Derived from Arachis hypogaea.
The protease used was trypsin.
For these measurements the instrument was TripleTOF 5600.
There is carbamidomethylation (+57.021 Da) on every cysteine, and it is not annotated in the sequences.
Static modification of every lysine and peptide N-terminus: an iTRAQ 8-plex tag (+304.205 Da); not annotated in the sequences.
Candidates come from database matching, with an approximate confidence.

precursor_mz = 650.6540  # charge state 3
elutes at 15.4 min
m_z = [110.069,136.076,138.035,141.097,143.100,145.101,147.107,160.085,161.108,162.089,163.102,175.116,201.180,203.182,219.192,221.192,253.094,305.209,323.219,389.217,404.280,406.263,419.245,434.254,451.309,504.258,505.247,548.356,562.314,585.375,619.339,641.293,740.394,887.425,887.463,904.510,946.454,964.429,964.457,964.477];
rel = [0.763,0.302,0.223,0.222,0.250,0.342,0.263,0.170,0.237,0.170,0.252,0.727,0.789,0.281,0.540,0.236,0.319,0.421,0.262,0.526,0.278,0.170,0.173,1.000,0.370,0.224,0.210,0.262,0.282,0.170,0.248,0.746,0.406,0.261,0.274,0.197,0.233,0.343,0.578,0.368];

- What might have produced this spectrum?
  EQGETDVFVHDVDR (0.99)

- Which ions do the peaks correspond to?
  110.069 is imm H, 175.116 is y1, 389.217 is y3, 406.263 is a1, 434.254 is b1, 562.314 is b2, 619.339 is b3, 641.293 is y5, 887.425 is y7, 946.454 is b6-H2O, 964.457 is b6